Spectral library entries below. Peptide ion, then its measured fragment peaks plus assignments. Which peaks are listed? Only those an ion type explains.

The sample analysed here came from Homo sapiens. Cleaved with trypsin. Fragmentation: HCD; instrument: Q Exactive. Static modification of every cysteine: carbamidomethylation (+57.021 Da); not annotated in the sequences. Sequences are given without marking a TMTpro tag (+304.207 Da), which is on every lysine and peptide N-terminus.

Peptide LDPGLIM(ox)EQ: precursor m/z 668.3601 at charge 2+
101.071 4 imm(Q)
102.055 6 imm(E)
147.076 18 y1
155.081 6 internal PG
185.092 7 internal DP-CO
213.087 9 internal DP
249.090 14 internal M(ox)E-CO
258.108 29 y2-H2O
259.074 10 internal M(ox)E-H2O
261.127 6 internal IM(ox)
268.165 9 internal PGL
276.118 4 y2
277.085 19 internal M(ox)E
305.214 12 tag ion
359.155 9 y3-CH4SO
390.169 3 internal IM(ox)E
390.303 11 a1
405.143 3 y3-H2O
406.128 2 y3-NH3
418.298 26 b1
423.154 8 y3
505.330 3 a2
533.325 100 b2
630.377 3 b3
659.402 4 a4
687.399 72 b4
772.488 33 a5
800.483 65 b5
885.576 3 a6
913.567 10 b6
Reliability: 99%

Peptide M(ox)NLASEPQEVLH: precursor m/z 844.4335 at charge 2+
101.071 5 imm(Q)
102.055 7 imm(E)
110.071 64 imm(H)
156.076 100 y1
251.150 8 y2-H2O
269.160 28 y2
305.213 13 tag ion
337.150 5 internal EPQ-H2O
355.160 37 internal EPQ
452.249 5 b1
454.229 12 internal PQEV
502.294 8 b2-CH4SO
566.292 9 b2
615.377 14 b3-CH4SO
651.378 6 a3
679.375 10 b3
686.414 31 b4-CH4SO
722.380 11 y6
750.413 14 b4
773.447 23 b5-CH4SO
837.445 10 b5
902.488 38 b6-CH4SO
948.474 7 b6-H2O
966.487 32 b6
1256.634 6 b9-CH4SO
Reliability: 99%

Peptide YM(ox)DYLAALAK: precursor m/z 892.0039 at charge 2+
136.076 39 imm(Y)
256.165 6 internal LAA
305.214 63 tag ion
426.132 9 internal M(ox)DY
440.283 82 a1
451.320 100 y1
468.278 58 b1
522.357 71 y2
551.314 12 b2-CH4SO
635.440 41 y3
666.341 58 b3-CH4SO
706.476 30 y4
730.338 27 b3
777.515 43 y5
829.405 48 b4-CH4SO
860.003 43 precursor-CH4SO++
942.488 37 b5-CH4SO
1006.484 18 b5
1013.525 52 b6-CH4SO
1053.657 18 y7
1077.530 17 b6
1084.563 41 b7-CH4SO
1148.564 23 b7
1197.648 20 b8-CH4SO
1261.651 7 b8
1268.682 7 b9-CH4SO
Reliability: 99%

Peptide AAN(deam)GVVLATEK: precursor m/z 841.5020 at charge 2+
213.159 3 internal VL
256.165 4 internal GVV
272.124 5 internal N(deam)GV
305.214 38 tag ion
343.161 6 internal AN(deam)GV
348.257 24 a1
371.193 4 internal N(deam)GVV
376.251 63 b1
419.294 5 a2
447.289 27 b2
451.320 55 y1
562.315 77 b3
562.348 4 y2-H2O
580.362 24 y2
619.337 53 b4
681.410 41 y3
690.410 46 a5
718.405 100 b5
734.434 4 y4-H2O
752.447 41 y4
789.478 8 a6
799.466 4 b6-H2O
817.474 89 b6
865.531 33 y5
902.564 4 a7
930.558 48 b7
964.600 21 y6
1001.594 25 b8
1084.629 3 b9-H2O
1102.646 6 b9
1120.690 14 y8
1213.675 4 b10-H2O
1231.684 3 b10
1235.719 3 y9
1306.755 5 y10
Reliability: 99%